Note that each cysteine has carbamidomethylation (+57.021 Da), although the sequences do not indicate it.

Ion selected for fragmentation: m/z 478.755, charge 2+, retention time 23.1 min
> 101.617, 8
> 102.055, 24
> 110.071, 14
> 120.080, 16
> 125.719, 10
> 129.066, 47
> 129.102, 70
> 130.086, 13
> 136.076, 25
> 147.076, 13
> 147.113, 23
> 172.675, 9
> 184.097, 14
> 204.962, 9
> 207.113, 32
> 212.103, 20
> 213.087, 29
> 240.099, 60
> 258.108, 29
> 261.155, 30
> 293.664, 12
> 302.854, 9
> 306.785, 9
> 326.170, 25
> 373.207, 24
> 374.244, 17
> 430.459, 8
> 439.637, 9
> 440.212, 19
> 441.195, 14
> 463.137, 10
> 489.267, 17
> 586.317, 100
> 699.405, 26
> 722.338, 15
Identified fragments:
ion	m/z
y1	147.11
y2	261.16
y3	374.24
y4	489.27
y5	586.32
y5²⁺	293.66
y6	699.41
b2	258.11
y1-H2O	129.10
y1-NH3	130.09
b2-H2O	240.10
a1	102.06
internal-PD	213.09
internal-LPD	326.17
internal-PDLN	440.21
Possible sequences:
1) EQLPDLNK | 0.99
Modifications: none
Theoretical neutral mass: 955.4975 Da
Share of listed intensity explained: 61%
Cleavages seen: 6 of 7
Observed mass: 955.495 Da

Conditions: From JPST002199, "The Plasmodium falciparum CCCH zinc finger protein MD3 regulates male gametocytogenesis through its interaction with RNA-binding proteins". Sample conditions: organism: Plasmodium falciparum. The sample was digested using trypsin. Fragmentation type: HCD.